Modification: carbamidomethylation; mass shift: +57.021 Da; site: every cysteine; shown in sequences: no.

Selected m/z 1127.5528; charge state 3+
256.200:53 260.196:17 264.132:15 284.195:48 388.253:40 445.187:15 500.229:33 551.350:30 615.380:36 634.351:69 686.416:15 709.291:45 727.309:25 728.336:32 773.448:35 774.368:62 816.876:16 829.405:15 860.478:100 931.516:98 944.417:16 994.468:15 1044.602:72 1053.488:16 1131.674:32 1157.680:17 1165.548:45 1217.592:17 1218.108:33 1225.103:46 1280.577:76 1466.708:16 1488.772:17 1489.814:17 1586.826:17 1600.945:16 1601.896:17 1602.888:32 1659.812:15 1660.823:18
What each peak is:
  260.196 y_2
  388.253 y_4
  500.229 internal PTTAE
  615.380 y_6
  686.416 y_7
  709.291 b_8-H2O
  727.309 b_8
  773.448 y_8
  860.478 y_9
  931.516 y_10
  1044.602 y_11
  1157.680 y_12
  1165.548 b_12
  1280.577 b_13
  1488.772 y_15
Best hit: YGSFGAGSPEVLDPTTAEIDTDILASSAVQGALK (prob. 0.90)
Molecular formula: C148H234N36O54
Calculated mass: 3379.6671 Da
Explained intensity: 50%
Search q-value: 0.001
Protein: Uncharacterized protein (PHATRDRAFT_33928, B7FU92)
Species: Phaeodactylum tricornutum
Order taken from the database: Y1-S8, P9-L12, P14-I19, D20-D22, V29-Q30, G31-A32, L33-K34

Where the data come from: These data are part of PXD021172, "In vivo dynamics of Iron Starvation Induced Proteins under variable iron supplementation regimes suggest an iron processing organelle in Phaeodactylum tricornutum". The sample originates from Phaeodactylum tricornutum. Experimental condition: material: cells. The proteins were cleaved with trypsin. Measurements were performed with Q Exactive Plus as the instrument.